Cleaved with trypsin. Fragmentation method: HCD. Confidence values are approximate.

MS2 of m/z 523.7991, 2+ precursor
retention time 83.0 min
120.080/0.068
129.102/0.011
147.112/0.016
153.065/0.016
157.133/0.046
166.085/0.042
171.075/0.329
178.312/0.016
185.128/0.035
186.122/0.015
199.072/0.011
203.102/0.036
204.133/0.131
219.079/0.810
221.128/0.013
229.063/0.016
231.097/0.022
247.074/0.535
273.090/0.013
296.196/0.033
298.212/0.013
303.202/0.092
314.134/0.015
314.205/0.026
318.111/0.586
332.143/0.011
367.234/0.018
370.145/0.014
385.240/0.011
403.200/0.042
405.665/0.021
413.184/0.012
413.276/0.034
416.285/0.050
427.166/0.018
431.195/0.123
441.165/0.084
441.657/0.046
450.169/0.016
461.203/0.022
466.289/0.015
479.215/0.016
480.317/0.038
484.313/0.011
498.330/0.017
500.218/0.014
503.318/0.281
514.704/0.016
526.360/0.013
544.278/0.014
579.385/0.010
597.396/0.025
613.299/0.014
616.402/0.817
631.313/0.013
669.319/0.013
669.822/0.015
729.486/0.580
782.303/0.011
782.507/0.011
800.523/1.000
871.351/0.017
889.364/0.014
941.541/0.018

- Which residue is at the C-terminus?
  K, that is, lysine.

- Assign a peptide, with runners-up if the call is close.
  DMAILSLVGK (firm, 99%)

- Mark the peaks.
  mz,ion
147.112,y1
204.133,y2
303.202,y3
416.285,y4
503.318,y5
616.402,y6
729.486,y7
800.523,y8
466.289,y9^2+
247.074,b2
318.111,b3
431.195,b4
544.278,b5
631.313,b6
129.102,y1-H2O
186.122,y2-H2O
782.507,y8-H2O
229.063,b2-H2O
413.184,b4-H2O
613.299,b6-H2O
219.079,a2
403.200,a4
157.133,int AI-CO
185.128,int AI
296.196,int ILS-H2O
298.212,int AIL
314.205,int ILS
413.276,int LSLV